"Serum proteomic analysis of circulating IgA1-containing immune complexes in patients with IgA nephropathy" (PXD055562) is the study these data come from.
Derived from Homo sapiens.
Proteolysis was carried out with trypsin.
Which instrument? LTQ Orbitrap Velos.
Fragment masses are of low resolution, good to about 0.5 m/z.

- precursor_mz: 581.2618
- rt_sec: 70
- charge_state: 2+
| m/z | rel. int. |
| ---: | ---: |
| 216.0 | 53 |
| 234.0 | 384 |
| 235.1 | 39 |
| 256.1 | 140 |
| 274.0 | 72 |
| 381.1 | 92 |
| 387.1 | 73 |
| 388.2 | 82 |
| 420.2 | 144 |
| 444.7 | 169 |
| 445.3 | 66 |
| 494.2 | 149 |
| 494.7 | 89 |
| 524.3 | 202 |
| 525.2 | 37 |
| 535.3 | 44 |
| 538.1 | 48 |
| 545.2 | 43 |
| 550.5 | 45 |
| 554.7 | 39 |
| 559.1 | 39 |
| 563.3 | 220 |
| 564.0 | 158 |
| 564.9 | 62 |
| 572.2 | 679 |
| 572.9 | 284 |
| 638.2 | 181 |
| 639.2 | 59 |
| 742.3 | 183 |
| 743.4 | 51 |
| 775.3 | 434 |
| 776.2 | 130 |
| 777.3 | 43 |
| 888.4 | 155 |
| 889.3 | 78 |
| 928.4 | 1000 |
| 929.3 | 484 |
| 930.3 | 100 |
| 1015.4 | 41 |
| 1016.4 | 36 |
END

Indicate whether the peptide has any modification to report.
Modifications to report: none.

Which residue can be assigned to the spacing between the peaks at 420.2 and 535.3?
It works out to 115.1, which fits aspartate (D) (residue mass 115.0).

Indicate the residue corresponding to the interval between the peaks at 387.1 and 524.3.
The gap amounts to 137.2; the matching residue is histidine (H) at residue mass 137.1.

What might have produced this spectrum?
SSVIHCDADSK, 0.99

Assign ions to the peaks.
- 234.0: y2
- 256.1: b3-18
- 274.0: b3
- 387.1: b4
- 388.2: y7^2
- 420.2: y4
- 444.7: y8^2
- 494.2: y9^2
- 524.3: b5
- 525.2: b5 isotope
- 535.3: y5
- 572.2: precursor-18^2
- 638.2: y6
- 639.2: y6 isotope
- 742.3: b7
- 743.4: b7 isotope
- 775.3: y7
- 776.2: y7 isotope
- 888.4: y8
- 889.3: y8 isotope
- 928.4: b9
- 929.3: b9 isotope
- 1015.4: b10

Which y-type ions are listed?
y2, y4, y5, y6, y7, y8 and y9.